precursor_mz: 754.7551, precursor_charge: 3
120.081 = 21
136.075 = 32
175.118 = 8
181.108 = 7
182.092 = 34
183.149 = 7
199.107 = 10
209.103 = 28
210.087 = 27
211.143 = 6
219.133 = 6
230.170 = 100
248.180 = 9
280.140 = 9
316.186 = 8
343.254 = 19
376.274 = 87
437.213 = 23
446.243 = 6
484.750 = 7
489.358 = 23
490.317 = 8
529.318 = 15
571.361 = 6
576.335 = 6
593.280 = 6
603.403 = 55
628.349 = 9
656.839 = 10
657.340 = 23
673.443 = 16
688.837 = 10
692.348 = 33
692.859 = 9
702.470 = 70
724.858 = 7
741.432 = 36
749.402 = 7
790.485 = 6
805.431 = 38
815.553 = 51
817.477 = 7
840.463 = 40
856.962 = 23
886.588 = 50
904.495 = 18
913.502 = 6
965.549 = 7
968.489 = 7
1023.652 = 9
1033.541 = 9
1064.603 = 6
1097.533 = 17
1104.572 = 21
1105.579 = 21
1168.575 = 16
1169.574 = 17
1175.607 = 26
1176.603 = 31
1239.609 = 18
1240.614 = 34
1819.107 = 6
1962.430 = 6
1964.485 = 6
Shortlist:
- (+229.16)-SEM(+15.99)VIYEAAHAIVNLK(+229.16): firm, 99%
PTMs: a TMT 6/10/11-plex tag on the N-terminus, oxidation on M3 and a TMT 6/10/11-plex tag on K16 | Elemental formula: C96[13C]8H170N22[15N]2O29S | Monoisotopic mass: 2261.2495 Da | Precursor mass error: -2.7 ppm | Bonds covered: 14 of 15 | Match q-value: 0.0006 | Neutral mass: 2261.243 Da | Residues whose order the peaks leave open: S1-E2
Peak labels: cleaved tag (230.170), y1+ (376.274), y4+ (702.470), y3+ (603.403), y5+ (815.553), y6+ (886.588), b5+ (805.431), b5-CH4SO+ (741.432), b4+ (692.348), imm. Y (136.075), b9-CH4SO+ isotope (1176.603), internal-AH (209.103), b9-CH4SO+ (1175.607), y2+ (489.358), b8-CH4SO+ isotope (1105.579), b8-CH4SO+ (1104.572), b9+ (1239.609), b6-CH4SO+ (904.495), b8+ isotope (1169.574), b7+ (1097.533), b8+ (1168.575), b10++ (688.837), b4-CH4SO+ (628.349), y7+ (1023.652), b7-CH4SO+ (1033.541), internal-AAH (280.140), b6+ (968.489), internal-AH-CO (181.108), b2+ (446.243), b3+ (593.280)

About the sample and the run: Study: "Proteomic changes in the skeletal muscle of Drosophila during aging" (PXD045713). Origin (species): Drosophila melanogaster. Conditions of this sample: run type: fraction series; strain: w1118; material: thorax (skeletal muscle), male; mixed conditions: age 1 week and 8 weeks; fraction: 4. enzyme=trypsin. The mass spectrometer used was Orbitrap Fusion, with HCD as the fragmentation method.